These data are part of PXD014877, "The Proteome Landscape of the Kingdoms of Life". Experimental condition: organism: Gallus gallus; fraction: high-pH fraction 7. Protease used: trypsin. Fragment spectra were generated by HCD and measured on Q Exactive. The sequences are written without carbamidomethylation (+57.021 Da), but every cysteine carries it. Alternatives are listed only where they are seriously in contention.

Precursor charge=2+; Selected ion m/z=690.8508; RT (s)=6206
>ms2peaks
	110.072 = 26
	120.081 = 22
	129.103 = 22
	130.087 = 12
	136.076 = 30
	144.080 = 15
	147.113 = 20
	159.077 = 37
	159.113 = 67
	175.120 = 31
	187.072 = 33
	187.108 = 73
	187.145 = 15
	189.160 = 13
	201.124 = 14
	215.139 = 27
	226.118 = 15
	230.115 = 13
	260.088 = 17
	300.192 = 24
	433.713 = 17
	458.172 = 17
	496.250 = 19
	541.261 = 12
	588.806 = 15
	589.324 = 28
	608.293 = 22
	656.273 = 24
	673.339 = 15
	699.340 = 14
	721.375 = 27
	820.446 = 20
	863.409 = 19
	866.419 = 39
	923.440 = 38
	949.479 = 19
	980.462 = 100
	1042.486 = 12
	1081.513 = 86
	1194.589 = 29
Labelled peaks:
mz,ion
175.120,y1
496.250,y4
656.273,y5
866.419,y7
433.713,y7^2
923.440,y8
980.462,y9
1081.513,y10
541.261,y10^2
1194.589,y11
187.108,b2
300.192,b3
159.113,a2
159.077,int. TG
187.145,int. LT-28
215.139,int. LT
136.076,imm. Y
Best hit: SVLTGGPLCGTYR (high, 99%)
Mods: only the fixed ones; Chemical formula: C59H97N17O19S; Source protein: Carbonic anhydrase (CA13, A0A1D5NX31); Position in protein: 76-88; Organism: Gallus gallus; Observed mass: 1379.687 Da; Stretches of unproven order: S1-V2, P7-L8, G10-Y12